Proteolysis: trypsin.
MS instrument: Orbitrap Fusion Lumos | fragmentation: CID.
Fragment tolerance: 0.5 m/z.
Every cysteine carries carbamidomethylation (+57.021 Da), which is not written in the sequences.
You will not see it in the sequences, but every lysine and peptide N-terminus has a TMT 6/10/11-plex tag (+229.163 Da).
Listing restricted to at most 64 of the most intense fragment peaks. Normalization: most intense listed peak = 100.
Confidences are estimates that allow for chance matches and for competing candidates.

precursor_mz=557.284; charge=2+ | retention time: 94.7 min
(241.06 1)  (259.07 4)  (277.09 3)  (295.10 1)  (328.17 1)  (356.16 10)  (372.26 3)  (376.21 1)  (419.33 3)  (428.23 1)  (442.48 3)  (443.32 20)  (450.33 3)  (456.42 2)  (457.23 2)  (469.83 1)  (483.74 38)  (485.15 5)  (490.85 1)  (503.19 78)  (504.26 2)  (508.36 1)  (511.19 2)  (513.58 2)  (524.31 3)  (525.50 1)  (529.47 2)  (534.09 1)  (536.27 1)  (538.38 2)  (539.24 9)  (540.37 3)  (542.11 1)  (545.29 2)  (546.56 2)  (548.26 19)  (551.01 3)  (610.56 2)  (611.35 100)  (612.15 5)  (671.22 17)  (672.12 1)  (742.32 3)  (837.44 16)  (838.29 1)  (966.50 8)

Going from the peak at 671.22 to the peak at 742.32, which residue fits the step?
A gap of 71.10 fits alanine (A), residue mass 71.04.

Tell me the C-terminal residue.
The residue is glutamate (E).

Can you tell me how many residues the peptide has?
It has 9 residues.

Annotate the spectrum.
259.07 (y2-H2O), 277.09 (y2), 372.26 (b2), 443.32 (b3), 485.15 (y4-H2O), 503.19 (y4), 504.26 (y4 isotope), 540.37 (b4), 548.26 (p-H2O++), 611.35 (b5), 612.15 (b5 isotope), 671.22 (y6), 672.12 (y6 isotope), 742.32 (y7), 837.44 (b7), 838.29 (b7 isotope), 966.50 (b8)

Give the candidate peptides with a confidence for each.
AAAPAPEEE
Assignment confidence: 99%
Not ruled out: none

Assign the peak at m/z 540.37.
The peak at m/z 540.37 belongs to b4, i.e. the first 4 residues (AAAP), charge 1+.

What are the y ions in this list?
y2, y4, y6 and y7.

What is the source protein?
Elongation factor 1-gamma (Eef1g, Q68FR6), residues 254 to 262; the same sequence is also encoded elsewhere (other genes: 2).

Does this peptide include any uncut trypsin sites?
Missed sites: 0.